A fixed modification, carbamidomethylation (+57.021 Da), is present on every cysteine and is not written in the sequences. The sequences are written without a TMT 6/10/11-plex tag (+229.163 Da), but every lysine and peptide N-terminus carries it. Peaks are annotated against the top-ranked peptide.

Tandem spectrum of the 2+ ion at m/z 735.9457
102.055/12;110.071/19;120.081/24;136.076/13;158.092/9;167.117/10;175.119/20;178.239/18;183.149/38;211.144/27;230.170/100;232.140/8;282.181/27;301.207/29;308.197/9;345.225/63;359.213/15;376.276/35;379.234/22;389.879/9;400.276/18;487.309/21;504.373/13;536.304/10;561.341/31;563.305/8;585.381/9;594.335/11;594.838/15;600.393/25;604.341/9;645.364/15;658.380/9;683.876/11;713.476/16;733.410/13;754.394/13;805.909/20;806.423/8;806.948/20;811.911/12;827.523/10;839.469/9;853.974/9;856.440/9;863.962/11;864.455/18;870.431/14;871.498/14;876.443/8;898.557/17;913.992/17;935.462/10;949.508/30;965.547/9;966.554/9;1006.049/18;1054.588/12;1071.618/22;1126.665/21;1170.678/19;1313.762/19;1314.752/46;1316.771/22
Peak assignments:
* 175.119 = y1+ +R
* 232.140 = y2+ +G
* 345.225 = y3+ +I
* 871.498 = y8+
* 1071.618 = y10+ +SL
* 1170.678 = y11+ +V
* 301.207 = b1+ +A
* 400.276 = b2+ +V
* 487.309 = b3+ +S
* 600.393 = b4+ +L
* 713.476 = b5+ +I
* 827.523 = b6+ +N
* 898.557 = b7+ +A
* 1126.665 = b9+ +ID
* 158.092 = y1-NH3+
* 1054.588 = y10-NH3+
* 230.170 = cleaved tag
Top hit: AVSLINAIDIGR
Confidence: 0.99
Formula: C62[13C]4H116N17[15N]O19
Precursor error: -0.0 ppm
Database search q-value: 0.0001
Neutral mass: 1469.877 Da

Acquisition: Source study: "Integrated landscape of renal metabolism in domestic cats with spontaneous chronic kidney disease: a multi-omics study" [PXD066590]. The sample was obtained from Felis catus. Proteins were digested with trypsin. The mass spectrometer used for acquisition was Orbitrap Fusion Lumos.